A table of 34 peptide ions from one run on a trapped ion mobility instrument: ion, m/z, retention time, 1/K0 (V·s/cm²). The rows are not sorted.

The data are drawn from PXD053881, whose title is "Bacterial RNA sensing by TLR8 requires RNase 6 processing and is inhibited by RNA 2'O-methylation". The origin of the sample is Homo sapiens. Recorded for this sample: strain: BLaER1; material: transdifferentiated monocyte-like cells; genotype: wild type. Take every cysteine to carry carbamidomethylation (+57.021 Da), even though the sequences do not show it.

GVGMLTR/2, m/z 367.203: 17.0 min, 1/K0 0.718
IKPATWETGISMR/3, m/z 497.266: 44.3 min, 1/K0 0.786
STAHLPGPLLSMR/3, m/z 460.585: 51.3 min, 1/K0 0.753
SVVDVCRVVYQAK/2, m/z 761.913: 45.4 min, 1/K0 1.032
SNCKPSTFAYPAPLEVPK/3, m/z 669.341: 56.1 min, 1/K0 0.947
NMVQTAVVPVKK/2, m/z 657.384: 23.7 min, 1/K0 0.960
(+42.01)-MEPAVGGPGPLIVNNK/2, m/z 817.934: 73.5 min, 1/K0 1.066
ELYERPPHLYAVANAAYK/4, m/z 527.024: 47.4 min, 1/K0 0.832
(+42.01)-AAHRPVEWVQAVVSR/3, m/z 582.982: 64.5 min, 1/K0 0.806
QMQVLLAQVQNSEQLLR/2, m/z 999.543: 80.8 min, 1/K0 1.182
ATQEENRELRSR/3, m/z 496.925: 11.7 min, 1/K0 0.802
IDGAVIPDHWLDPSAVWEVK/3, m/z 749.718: 86.1 min, 1/K0 0.915
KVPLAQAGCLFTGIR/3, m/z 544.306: 64.7 min, 1/K0 0.794
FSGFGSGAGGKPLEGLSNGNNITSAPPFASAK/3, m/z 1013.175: 71.5 min, 1/K0 1.028
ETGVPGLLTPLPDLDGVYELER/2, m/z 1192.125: 90.1 min, 1/K0 1.289
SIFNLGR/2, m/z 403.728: 48.3 min, 1/K0 0.742
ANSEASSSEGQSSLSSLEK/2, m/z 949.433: 27.0 min, 1/K0 1.118
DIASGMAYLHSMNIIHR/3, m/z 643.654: 71.7 min, 1/K0 0.903
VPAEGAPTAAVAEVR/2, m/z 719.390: 36.2 min, 1/K0 0.990
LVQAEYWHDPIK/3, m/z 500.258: 47.8 min, 1/K0 0.779
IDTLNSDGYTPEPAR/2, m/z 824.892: 37.9 min, 1/K0 1.041
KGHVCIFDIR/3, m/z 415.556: 30.2 min, 1/K0 0.753
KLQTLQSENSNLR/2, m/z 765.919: 15.2 min, 1/K0 1.025
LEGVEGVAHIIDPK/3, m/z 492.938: 59.5 min, 1/K0 0.799
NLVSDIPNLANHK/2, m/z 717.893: 53.6 min, 1/K0 1.032
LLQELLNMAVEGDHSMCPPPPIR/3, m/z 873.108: 86.9 min, 1/K0 1.010
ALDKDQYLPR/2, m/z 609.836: 24.1 min, 1/K0 0.960
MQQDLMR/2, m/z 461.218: 15.1 min, 1/K0 0.816
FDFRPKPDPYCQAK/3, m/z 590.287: 33.4 min, 1/K0 0.857
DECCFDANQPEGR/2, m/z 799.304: 21.9 min, 1/K0 0.980
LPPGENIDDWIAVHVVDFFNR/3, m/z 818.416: 94.6 min, 1/K0 1.009
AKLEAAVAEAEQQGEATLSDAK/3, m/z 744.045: 68.3 min, 1/K0 0.900
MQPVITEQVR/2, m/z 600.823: 31.8 min, 1/K0 0.900
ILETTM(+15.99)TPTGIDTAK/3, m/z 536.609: 34.6 min, 1/K0 0.817